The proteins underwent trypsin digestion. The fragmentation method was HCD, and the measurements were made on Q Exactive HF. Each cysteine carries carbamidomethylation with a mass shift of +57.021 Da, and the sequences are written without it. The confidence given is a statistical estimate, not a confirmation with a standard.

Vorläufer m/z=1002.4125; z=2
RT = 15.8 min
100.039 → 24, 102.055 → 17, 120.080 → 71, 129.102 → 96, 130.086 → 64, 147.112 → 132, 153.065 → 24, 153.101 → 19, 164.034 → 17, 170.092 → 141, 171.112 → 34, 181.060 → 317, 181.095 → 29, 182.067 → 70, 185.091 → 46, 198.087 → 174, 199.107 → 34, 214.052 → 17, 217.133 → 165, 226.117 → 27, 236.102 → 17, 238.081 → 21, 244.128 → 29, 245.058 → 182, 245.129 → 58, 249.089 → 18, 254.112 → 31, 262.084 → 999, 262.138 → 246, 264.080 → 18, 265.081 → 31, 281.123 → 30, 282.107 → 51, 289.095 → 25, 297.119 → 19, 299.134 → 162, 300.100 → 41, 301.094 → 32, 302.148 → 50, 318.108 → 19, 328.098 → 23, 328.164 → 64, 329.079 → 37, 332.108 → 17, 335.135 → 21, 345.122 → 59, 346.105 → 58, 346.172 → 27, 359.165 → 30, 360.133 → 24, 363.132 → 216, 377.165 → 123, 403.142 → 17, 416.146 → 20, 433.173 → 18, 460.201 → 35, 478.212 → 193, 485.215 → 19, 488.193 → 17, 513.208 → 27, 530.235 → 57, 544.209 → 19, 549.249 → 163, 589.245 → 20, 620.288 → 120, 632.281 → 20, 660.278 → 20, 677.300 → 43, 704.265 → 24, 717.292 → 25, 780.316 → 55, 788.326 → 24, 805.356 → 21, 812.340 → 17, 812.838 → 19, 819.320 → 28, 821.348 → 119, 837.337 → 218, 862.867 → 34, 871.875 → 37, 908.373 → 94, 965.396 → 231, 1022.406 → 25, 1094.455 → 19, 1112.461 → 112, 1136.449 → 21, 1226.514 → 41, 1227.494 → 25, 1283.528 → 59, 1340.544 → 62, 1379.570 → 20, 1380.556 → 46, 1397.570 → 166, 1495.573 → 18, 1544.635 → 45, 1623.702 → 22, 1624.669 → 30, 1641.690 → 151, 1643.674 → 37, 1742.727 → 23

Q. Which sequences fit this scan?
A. NM(ox)TPFGGGNFGAGCAATDDK
Certainty: 99%

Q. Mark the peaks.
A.
147.112,y1
262.138,y2
377.165,y3
478.212,y4
549.249,y5
620.288,y6
780.316,y7
837.337,y8
908.373,y9
965.396,y10
1112.461,y11
1226.514,y12
1283.528,y13
1340.544,y14
1397.570,y15
1544.635,y16
1641.690,y17
821.348,y17 2+
1742.727,y18
871.875,y18 2+
262.084,b2
363.132,b3
129.102,y1-H2O
130.086,y1-NH3
244.128,y2-H2O
460.201,y4-H2O
819.320,y8-H2O
1094.455,y11-H2O
1379.570,y15-H2O
1624.669,y17-NH3
812.340,y17-H2O 2+
812.838,y17-NH3 2+
862.867,y18-H2O 2+
198.087,b2-CH4SO
245.058,b2-NH3
299.134,b3-CH4SO
345.122,b3-H2O
346.105,b3-NH3
589.245,b5-H2O
704.265,b7-NH3
1022.406,b10-NH3
335.135,a3
171.112,int TP-CO
181.095,int TP-H2O
199.107,int TP
217.133,int PF-CO
245.129,int PF
249.089,int M(ox)T
289.095,int AGC
302.148,int PFG
328.164,int TPF-H2O
332.108,int TDD
346.172,int TPF
360.133,int AGCA
403.142,int ATDD
530.235,int PFGGGN
120.080,imm F

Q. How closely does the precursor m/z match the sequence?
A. Against the calculated m/z of 1002.4147, the error is -2.2 ppm.

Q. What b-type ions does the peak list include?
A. b2 and b3.

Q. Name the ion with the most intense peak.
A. Identity of m/z 262.084: b2 - the first 2 residues (NM), charge 1+.

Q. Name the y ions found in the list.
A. y1, y2, y3, y4, y5, y6, y7, y8, y9, y10, y11, y12, y13, y14, y15, y16, y17 and y18.